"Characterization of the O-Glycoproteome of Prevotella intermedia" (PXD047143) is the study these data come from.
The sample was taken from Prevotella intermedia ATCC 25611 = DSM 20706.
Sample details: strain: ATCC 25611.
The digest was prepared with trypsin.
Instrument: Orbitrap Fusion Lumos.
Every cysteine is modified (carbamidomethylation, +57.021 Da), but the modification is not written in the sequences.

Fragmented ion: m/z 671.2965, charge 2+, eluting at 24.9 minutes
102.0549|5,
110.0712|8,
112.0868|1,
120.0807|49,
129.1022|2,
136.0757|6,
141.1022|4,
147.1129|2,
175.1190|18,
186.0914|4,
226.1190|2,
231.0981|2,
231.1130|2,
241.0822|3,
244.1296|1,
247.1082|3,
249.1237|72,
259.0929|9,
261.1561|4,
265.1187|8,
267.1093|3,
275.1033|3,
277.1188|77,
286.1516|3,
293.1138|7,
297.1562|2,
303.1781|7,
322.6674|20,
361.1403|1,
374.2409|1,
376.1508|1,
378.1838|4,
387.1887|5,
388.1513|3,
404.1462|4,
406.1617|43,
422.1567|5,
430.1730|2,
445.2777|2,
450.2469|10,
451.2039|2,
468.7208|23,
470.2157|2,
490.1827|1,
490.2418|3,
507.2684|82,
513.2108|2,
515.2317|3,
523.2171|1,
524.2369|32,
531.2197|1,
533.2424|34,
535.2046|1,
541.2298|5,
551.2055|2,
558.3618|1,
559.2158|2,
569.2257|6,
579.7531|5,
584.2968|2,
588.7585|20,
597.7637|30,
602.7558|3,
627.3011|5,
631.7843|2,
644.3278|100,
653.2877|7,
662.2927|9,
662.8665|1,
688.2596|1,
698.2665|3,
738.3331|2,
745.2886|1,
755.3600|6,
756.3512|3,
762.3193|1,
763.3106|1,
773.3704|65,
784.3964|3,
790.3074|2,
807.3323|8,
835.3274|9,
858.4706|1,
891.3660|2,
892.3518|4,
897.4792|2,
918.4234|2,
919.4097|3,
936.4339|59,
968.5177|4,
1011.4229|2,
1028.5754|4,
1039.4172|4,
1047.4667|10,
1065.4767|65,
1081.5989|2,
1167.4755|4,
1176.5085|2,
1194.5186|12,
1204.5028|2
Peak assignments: 175.1190: y1 +R | 303.1781: y2 +Q | 450.2469: y3 +F | 507.2684: y4 +G | 644.3278: y5 +H | 322.6674: y5²⁺ | 773.3704: y6 +E | 387.1887: y6²⁺ | 936.4339: y7 +Y | 468.7208: y7²⁺ | 1065.4767: y8 +E | 533.2424: y8²⁺ | 1194.5186: y9 +E | 597.7637: y9²⁺ | 277.1188: b2 +FE | 406.1617: b3 +E | 569.2257: b4 +Y | 698.2665: b5 +E | 835.3274: b6 +H | 892.3518: b7 +G | 1039.4172: b8 +F | 1167.4755: b9 +Q | 286.1516: y2-NH3 | 490.2418: y4-NH3 | 627.3011: y5-NH3 | 755.3600: y6-H2O | 756.3512: y6-NH3 | 378.1838: y6-H2O²⁺ | 918.4234: y7-H2O | 919.4097: y7-NH3 | 1047.4667: y8-H2O | 524.2369: y8-H2O²⁺ | 1176.5085: y9-H2O | 588.7585: y9-H2O²⁺ | 388.1513: b3-H2O | 249.1237: a2 | 541.2298: a4 | 807.3323: a6 | 1011.4229: a8 | 662.2927: prec-H2O²⁺ | 231.0981: internal-EE-CO | 241.0822: internal-EE-H2O | 259.0929: internal-EE | 265.1187: internal-EY-CO | 267.1093: internal-EH | 275.1033: internal-EY-H2O | 293.1138: internal-EY | 404.1462: internal-EEY-H2O | 422.1567: internal-EEY | 430.1730: internal-YEH | 470.2157: internal-HGFQ | 559.2158: internal-EYEH | 102.0549: Imm-E | 110.0712: Imm-H | 112.0868: Imm-R-NH3 | 120.0807: Imm-F | 136.0757: Imm-Y
Putative peptide: FEEYEHGFQR, probability 0.99
PTMs: none | Mass error: -0.1 ppm | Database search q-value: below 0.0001 | Residues the ladder does not order: none